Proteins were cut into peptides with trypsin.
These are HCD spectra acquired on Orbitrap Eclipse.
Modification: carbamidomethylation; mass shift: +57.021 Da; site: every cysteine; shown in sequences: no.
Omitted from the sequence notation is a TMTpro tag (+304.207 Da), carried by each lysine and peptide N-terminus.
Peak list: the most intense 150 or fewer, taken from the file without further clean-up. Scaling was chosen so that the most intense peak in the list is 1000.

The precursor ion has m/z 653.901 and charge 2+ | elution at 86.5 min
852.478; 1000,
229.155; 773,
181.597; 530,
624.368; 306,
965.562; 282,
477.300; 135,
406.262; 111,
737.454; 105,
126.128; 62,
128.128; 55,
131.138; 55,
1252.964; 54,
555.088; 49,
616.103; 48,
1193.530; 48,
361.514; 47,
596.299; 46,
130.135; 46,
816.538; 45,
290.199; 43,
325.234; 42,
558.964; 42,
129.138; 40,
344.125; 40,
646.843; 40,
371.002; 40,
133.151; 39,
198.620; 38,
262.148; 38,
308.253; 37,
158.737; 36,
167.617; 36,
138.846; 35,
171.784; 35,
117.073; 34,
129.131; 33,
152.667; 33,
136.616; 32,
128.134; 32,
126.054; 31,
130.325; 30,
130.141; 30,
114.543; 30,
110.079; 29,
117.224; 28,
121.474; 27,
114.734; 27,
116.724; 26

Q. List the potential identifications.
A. TAFLDLLPL, probability 99%

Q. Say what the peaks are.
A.
reporter: 126.128
reporter: 128.128
reporter: 128.134
reporter: 129.131
reporter: 129.138
reporter: 130.135
reporter: 130.141
reporter: 131.138
reporter: 133.151
y2: 229.155
b1: 406.262
b2: 477.300
b3: 624.368
b4: 737.454
b5: 852.478
b6: 965.562

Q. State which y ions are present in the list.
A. y2.

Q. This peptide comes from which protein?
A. Peroxisomal acyl-coenzyme A oxidase 2 (Acox2, Q9QXD1), residues 607 to 615.

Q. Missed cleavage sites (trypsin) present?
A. Missed sites: 0.

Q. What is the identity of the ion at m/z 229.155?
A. m/z 229.155: y2, the last 2 residues (PL), charge 1+.